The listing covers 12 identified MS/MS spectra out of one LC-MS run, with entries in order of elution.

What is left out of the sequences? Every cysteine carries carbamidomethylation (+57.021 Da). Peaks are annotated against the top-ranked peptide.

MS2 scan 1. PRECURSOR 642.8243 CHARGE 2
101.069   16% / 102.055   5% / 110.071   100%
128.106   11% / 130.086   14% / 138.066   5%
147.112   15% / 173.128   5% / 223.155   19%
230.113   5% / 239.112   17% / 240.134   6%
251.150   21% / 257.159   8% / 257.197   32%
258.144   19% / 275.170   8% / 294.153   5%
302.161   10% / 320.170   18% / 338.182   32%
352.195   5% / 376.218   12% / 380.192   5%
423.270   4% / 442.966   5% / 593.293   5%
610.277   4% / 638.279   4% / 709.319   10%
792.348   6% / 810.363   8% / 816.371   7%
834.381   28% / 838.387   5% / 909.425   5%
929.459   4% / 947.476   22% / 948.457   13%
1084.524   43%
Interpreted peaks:
y1 147.112
y2 275.170
y3 376.218
y7 834.381
y8 947.476
y9 1084.524
y10++ 593.293
b3 338.182
b7 838.387
b8 909.425
y1-NH3 130.086
y2-H2O 257.159
y2-NH3 258.144
y7-H2O 816.371
y8-H2O 929.459
b3-H2O 320.170
a2 173.128
internal-HL-CO 223.155
internal-TQ 230.113
internal-TH 239.112
internal-HL 251.150
internal-THL 352.195
internal-HLE 380.192
immonium Q 101.069
immonium E 102.055
immonium H 110.071
Candidates, best first:
* VTHLEEEATQK 99%
PTMs: none
Error: -1.3 ppm
Share of listed intensity explained: 78%
Bond coverage: 8 of 10

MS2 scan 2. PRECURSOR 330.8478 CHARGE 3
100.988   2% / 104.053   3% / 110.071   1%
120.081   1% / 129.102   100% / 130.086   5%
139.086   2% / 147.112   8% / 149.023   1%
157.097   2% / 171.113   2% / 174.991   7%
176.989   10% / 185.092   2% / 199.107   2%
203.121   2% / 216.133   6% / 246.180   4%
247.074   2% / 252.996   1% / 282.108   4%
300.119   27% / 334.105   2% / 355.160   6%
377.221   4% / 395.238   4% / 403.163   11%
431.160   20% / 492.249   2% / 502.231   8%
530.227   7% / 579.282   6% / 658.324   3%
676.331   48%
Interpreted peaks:
y1 147.112
y2 246.180
y3 377.221
y4 492.249
y5 579.282
y6 676.331
y1-H2O 129.102
y1-NH3 130.086
y6-H2O 658.324
internal-PSD-H2O 282.108
internal-PSD 300.119
internal-SDM 334.105
internal-PSDM 431.160
internal-PSDMV 530.227
immonium M 104.053
Candidates, best first:
* VSKPSDMVK 99%
PTMs: none
Error: +0.0 ppm
Share of listed intensity explained: 77%
Bond coverage: 6 of 8

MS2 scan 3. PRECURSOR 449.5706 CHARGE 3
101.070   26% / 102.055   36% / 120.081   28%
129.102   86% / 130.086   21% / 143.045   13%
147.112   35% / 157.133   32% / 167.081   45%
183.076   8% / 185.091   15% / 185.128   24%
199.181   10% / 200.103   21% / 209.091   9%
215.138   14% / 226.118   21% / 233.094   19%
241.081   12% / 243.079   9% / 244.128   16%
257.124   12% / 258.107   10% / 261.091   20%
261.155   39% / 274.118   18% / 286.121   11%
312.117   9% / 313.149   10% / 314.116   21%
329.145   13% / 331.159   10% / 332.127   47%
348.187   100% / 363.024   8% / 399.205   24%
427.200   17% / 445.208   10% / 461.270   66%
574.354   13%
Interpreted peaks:
y1 147.112
y2 261.155
y3 348.187
y4 461.270
y5 574.354
b2 261.091
b3 332.127
b4 445.208
y1-H2O 129.102
y1-NH3 130.086
y2-NH3 244.128
y3-NH3 331.159
b2-H2O 243.079
b3-H2O 314.116
b4-H2O 427.200
a1 102.055
a2 233.094
internal-AI-CO 157.133
internal-AI 185.128
internal-AQ 200.103
internal-QE 258.107
internal-AQE 329.145
immonium Q 101.070
Candidates, best first:
* EMAIAQEIISNK 99%
PTMs: none
Error: -0.9 ppm
Share of listed intensity explained: 72%
Bond coverage: 8 of 11

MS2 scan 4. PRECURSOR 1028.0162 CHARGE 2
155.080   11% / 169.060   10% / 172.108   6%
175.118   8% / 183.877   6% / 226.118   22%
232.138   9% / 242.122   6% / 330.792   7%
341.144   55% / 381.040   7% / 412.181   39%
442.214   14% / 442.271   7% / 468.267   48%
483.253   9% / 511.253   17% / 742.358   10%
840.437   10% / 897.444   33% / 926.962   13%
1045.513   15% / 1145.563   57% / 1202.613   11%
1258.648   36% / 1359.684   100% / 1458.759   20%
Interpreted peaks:
y1 175.118
y2 232.138
y4 468.267
y8 840.437
y9 897.444
y11 1145.563
y12 1258.648
y13 1359.684
y14 1458.759
y19-NH3++ 926.962
b2-NH3 169.060
internal-PG 155.080
internal-QP 226.118
internal-PGAD 341.144
internal-PGADA 412.181
Candidates, best first:
* GQPGADAVTLTFGVTGDVHGR 90%
PTMs: none
Error: -0.1 ppm
Share of listed intensity explained: 80%
Bond coverage: 9 of 20

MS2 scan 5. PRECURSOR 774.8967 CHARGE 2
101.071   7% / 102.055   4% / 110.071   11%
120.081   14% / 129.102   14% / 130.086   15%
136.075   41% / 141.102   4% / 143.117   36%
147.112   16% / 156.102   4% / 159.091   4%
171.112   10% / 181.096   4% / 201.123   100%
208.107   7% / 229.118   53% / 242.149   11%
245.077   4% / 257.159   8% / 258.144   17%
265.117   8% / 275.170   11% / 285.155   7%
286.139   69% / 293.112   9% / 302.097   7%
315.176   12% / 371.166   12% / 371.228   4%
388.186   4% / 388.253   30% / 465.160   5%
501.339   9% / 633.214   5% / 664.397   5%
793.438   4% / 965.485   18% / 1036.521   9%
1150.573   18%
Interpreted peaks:
y1 147.112
y2 275.170
y3 388.253
y4 501.339
y5 664.397
y6 793.438
y8 965.485
y9 1036.521
y10 1150.573
b2 229.118
b3 286.139
y1-H2O 129.102
y1-NH3 130.086
y2-H2O 257.159
y3-NH3 371.228
a2 201.123
a3 258.144
internal-IG-CO 143.117
internal-IG 171.112
internal-LQ 242.149
internal-DE 245.077
internal-EY-CO 265.117
internal-GIN 285.155
internal-EY 293.112
internal-GDE 302.097
internal-GDEY 465.160
immonium Q 101.071
immonium E 102.055
immonium Y 136.075
Candidates, best first:
* DIGINAGDEYILQK 99%
PTMs: none
Error: -2.8 ppm
Share of listed intensity explained: 87%
Bond coverage: 11 of 13

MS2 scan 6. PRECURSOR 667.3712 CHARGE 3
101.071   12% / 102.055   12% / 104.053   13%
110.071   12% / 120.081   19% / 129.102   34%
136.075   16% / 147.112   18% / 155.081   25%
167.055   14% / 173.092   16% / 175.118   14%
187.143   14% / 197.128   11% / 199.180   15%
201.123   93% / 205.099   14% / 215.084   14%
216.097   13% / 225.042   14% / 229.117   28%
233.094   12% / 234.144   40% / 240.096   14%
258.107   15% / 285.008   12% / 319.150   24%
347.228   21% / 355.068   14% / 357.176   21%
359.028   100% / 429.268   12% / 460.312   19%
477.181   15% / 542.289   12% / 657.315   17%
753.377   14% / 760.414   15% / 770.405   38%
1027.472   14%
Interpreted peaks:
y1 147.112
y2 234.144
y3 347.228
y4 460.312
b2 229.117
b6 657.315
b7 770.405
y1-H2O 129.102
b7-NH3 753.377
a2 201.123
internal-ENL 357.176
immonium Q 101.071
immonium E 102.055
Candidates, best first:
* DIGKENLLTAEQEVILSK 90%
PTMs: none
Error: +4.0 ppm
Share of listed intensity explained: 43%
Bond coverage: 7 of 17

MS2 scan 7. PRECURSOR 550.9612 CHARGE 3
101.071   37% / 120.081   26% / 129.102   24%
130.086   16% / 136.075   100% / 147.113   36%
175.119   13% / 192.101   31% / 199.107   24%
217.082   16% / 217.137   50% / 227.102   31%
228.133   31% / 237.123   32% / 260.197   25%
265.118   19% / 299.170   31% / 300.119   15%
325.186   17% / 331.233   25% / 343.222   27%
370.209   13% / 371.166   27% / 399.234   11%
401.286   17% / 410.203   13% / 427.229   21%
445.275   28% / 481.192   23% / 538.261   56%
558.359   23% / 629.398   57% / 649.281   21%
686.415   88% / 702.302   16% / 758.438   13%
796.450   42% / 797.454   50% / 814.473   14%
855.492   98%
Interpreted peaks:
y1 147.113
y2 260.197
y3 331.233
y4 445.275
y5 558.359
y6 629.398
y7 686.415
y8 814.473
b2 265.118
b4 481.192
y1-H2O 129.102
y1-NH3 130.086
y8-NH3 797.454
b6-H2O 649.281
a2 237.123
internal-TD 217.082
internal-VQ 228.133
internal-AVQ 299.170
internal-QGAL 370.209
immonium Q 101.071
immonium Y 136.075
Candidates, best first:
* YTTDVSAVQGALNALK 99%
PTMs: none
Error: -0.4 ppm
Share of listed intensity explained: 56%
Bond coverage: 10 of 15

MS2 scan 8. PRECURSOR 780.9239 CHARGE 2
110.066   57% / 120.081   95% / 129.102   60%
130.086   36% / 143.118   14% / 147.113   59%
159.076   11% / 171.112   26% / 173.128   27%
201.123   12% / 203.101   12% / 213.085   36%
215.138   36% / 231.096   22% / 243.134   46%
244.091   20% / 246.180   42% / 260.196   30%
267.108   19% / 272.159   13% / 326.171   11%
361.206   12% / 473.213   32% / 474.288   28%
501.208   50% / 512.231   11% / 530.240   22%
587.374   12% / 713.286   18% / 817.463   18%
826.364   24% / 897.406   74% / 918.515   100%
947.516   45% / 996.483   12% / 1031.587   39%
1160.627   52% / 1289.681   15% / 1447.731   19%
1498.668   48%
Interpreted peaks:
y1 147.113
y2 246.180
y3 361.206
y4 474.288
y5 587.374
y7 817.463
y8 918.515
y9 1031.587
y10 1160.627
y11 1289.681
y13 1447.731
b2 171.112
b3 272.159
b5 530.240
y1-H2O 129.102
y1-NH3 130.086
b5-H2O 512.231
a2 143.118
Candidates, best first:
* IGTEELTTEILDVK 99%
PTMs: none
Error: +2.5 ppm
Share of listed intensity explained: 44%
Bond coverage: 12 of 13

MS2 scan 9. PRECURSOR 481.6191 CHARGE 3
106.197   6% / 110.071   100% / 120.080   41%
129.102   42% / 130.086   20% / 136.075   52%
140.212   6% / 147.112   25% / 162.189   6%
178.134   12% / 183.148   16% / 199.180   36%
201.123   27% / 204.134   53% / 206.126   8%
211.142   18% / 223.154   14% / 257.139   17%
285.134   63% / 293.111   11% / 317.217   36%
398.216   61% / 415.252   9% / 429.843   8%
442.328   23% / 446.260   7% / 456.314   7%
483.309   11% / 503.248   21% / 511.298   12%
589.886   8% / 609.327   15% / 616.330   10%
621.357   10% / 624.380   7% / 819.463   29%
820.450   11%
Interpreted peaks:
y1 147.112
y2 204.134
y3 317.217
y4 446.260
y5 609.327
y7 819.463
b4 511.298
b5 624.380
y1-H2O 129.102
y1-NH3 130.086
a2 199.180
a4 483.309
internal-IP-CO 183.148
internal-IP 211.142
internal-FH-CO 257.139
internal-FH 285.134
internal-YE 293.111
internal-LFH 398.216
internal-PLYE 503.248
internal-PLYEI 616.330
immonium H 110.071
immonium F 120.080
immonium Y 136.075
Candidates, best first:
* LLFHIPLYEIGK 99%
PTMs: none
Error: +1.5 ppm
Share of listed intensity explained: 82%
Bond coverage: 7 of 11

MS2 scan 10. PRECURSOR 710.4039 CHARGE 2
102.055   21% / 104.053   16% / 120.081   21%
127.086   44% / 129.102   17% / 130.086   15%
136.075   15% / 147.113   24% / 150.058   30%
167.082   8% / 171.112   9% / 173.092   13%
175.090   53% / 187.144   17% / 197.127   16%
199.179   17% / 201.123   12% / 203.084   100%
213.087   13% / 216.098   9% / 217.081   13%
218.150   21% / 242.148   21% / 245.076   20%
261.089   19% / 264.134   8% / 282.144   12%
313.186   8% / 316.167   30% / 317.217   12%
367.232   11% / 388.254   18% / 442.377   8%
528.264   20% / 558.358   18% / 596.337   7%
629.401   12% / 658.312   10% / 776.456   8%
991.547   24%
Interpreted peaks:
y1 147.113
y2 218.150
y3 317.217
y4 388.254
y6 558.358
y7 629.401
y8 776.456
y10 991.547
b2 203.084
b3 316.167
y1-H2O 129.102
y1-NH3 130.086
y2-NH3 201.123
a2 175.090
internal-GI 171.112
internal-NT 216.098
internal-AGI 242.148
internal-AGIA 313.186
immonium M 104.053
immonium F 120.081
Candidates, best first:
* AMLLNTFAGIAVAK 99%
PTMs: none
Error: -1.6 ppm
Share of listed intensity explained: 58%
Bond coverage: 10 of 13

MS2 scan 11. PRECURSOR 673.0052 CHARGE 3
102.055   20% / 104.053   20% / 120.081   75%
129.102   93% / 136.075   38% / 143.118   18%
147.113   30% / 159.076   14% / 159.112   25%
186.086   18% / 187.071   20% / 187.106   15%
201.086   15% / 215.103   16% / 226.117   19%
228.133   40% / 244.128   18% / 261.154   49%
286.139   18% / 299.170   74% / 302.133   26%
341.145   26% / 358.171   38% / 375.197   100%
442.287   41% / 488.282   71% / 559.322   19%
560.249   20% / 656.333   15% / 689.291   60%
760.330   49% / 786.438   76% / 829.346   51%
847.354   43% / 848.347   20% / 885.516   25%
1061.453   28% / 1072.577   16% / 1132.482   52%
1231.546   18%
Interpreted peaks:
y1 147.113
y2 261.154
y3 375.197
y4 488.282
y5 559.322
y7 786.438
y8 885.516
b2 244.128
b4 358.171
b6 560.249
b7 689.291
b8 760.330
b9 847.354
b11 1061.453
b12 1132.482
b13 1231.546
y1-H2O 129.102
y6-NH3 656.333
b2-H2O 226.117
b4-NH3 341.145
b9-H2O 829.346
internal-AS 159.076
internal-SV-CO 159.112
internal-NA 186.086
internal-DA 187.071
internal-SV 187.106
internal-AE 201.086
internal-VD 215.103
internal-IN 228.133
internal-VDA 286.139
internal-INA 299.170
internal-SVD 302.133
immonium E 102.055
immonium M 104.053
Candidates, best first:
* KDGGMAEASVDAVINALNNK 99%
PTMs: none
Error: -0.4 ppm
Share of listed intensity explained: 85%
Bond coverage: 14 of 19

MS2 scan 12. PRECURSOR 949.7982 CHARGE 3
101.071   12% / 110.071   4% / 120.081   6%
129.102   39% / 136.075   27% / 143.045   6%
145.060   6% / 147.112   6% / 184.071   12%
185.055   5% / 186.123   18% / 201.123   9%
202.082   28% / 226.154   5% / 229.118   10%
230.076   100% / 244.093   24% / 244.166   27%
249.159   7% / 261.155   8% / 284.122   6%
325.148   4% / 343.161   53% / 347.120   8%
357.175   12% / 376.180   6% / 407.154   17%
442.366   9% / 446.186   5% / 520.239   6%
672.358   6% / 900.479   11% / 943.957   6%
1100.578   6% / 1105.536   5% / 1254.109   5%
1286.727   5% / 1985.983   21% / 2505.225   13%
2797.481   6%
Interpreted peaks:
y1 147.112
y2 244.166
y6 672.358
y8 900.479
y10 1100.578
y17++ 943.957
y18 1985.983
y22 2505.225
b2 230.076
b3 343.161
y1-H2O 129.102
y2-H2O 226.154
b3-H2O 325.148
a2 202.082
internal-GK 186.123
internal-TV 201.123
internal-DI 229.118
internal-DQ 244.093
internal-DQL 357.175
internal-YDQ 407.154
internal-IYDQ 520.239
immonium Q 101.071
immonium Y 136.075
Candidates, best first:
* NDIYDQLVELDDEGKTVLDENGKPK 90%
PTMs: none
Error: -3.3 ppm
Share of listed intensity explained: 81%
Bond coverage: 9 of 24

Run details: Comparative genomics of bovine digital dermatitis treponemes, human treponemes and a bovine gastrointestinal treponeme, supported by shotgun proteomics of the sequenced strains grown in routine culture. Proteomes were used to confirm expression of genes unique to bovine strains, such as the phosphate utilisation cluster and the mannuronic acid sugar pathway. The sample: material: cell pellet. Proteolysis was carried out with trypsin. Acquisition instrument: Q Exactive.